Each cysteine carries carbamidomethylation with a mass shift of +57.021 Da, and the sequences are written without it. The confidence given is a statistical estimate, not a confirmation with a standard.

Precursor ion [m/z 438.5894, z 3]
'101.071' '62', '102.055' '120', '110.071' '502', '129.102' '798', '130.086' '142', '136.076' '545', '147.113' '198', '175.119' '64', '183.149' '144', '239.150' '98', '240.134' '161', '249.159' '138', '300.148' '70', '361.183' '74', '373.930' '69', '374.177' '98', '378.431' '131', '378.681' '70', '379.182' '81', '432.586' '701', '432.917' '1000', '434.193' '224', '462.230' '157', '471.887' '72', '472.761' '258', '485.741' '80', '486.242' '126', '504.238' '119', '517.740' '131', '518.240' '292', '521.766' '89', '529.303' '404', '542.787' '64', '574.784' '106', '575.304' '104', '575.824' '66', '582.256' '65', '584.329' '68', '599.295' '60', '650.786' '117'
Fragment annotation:
y1 147.113
y9^2 472.761
y10^2 529.303
b11^2 584.329
y1-H2O 129.102
y1-NH3 130.086
b2-H2O 239.150
b2-NH3 240.134
b11-NH3^2 575.824
a1 101.071
precursor-H2O^3 432.586
precursor-NH3^3 432.917
Imm-E 102.055
Top hit: QKLAAERIEAGK
Reliability: 0.90
Runners-up: none found
PTMs: none | Share of listed intensity explained: 52% | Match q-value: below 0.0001 | Source protein: Large ribosomal subunit protein uL1 (rplA, A0AAQ0RRW4) | Protein positions: 8-19 | Taxon: Bacteroides intestinalis | Residues the ladder does not order: Q1-K2, A4-G11

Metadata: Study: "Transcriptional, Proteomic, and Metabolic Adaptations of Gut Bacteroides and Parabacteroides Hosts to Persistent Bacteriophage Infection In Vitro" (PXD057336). Cleavage enzyme: trypsin. Acquisition: HCD on Orbitrap Exploris 480.